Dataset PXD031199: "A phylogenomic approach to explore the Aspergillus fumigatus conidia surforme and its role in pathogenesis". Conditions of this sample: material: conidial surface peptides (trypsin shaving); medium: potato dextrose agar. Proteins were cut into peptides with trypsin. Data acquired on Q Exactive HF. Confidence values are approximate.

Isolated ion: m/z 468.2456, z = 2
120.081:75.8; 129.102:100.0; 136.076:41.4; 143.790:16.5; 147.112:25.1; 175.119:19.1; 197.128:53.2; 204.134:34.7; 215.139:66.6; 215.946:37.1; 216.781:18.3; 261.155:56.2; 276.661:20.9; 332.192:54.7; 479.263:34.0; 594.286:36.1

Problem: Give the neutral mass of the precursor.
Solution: 934.477 Da, where the mass equals 2 times (m/z − 1.00728).

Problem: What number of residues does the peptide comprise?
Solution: It contains 9 residues.

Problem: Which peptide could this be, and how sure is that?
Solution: EIVDFAGGK
Match probability: 99%

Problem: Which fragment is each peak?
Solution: 120.081 is F immonium, 129.102 is y1-H2O, 147.112 is y1, 204.134 is y2, 215.139 is a2, 261.155 is y3, 332.192 is y4, 479.263 is y5, 594.286 is y6

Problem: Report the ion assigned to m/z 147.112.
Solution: The identity of the m/z 147.112 peak is y1: the last residue (K), charge 1+.

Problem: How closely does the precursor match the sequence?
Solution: The error is +0.7 ppm, given a calculated m/z of 468.2453.